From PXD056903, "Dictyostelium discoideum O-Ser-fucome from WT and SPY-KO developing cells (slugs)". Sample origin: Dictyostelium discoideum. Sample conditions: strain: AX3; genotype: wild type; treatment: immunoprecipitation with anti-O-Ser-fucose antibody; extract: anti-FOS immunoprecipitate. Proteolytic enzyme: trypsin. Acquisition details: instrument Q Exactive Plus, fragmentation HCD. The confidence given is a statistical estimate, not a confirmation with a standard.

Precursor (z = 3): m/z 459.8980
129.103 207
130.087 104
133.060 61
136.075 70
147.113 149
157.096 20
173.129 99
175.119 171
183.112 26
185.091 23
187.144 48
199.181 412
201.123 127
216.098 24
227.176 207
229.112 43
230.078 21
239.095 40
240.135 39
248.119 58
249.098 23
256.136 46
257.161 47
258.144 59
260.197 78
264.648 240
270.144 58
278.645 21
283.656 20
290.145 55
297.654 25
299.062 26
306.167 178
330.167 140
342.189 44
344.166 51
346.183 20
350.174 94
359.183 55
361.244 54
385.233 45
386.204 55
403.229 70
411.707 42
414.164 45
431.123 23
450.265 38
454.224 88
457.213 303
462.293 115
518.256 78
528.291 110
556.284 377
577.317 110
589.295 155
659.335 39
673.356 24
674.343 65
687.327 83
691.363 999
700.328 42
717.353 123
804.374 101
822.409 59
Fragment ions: 147.113 y1 +K, 260.197 y2 +L, 361.244 y3 +T, 462.293 y4 +T, 577.317 y5 +D, 691.363 y6 +N, 346.183 y6^2+, 822.409 y7 +M, 411.707 y7^2+, 342.189 b3 +ANR, 457.213 b4 +D, 229.112 b4^2+, 556.284 b5 +V, 278.645 b5^2+, 687.327 b6 +M, 344.166 b6^2+, 129.103 y1-H2O, 130.087 y1-NH3, 673.356 y6-H2O, 674.343 y6-NH3, 528.291 a5, 659.335 a6, 454.224 p-NH3^3+, 230.078 ND internal
Call: ANRDVMNDTTLK (confident, 99%)
Mods: none
Elemental formula: C55H96N18O21S
Calculated mass: 1376.6718 Da
Mass error: +0.3 ppm
Bonds covered: 9 of 11
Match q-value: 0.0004
Order not shown by the fragments: A1-R3
Looks chimeric with: LSQADIDR (2+), giving 175.119 y1, 201.123 b2, 290.145 y2, 403.229 y3, 518.256 y4, 589.295 y5, 717.353 y6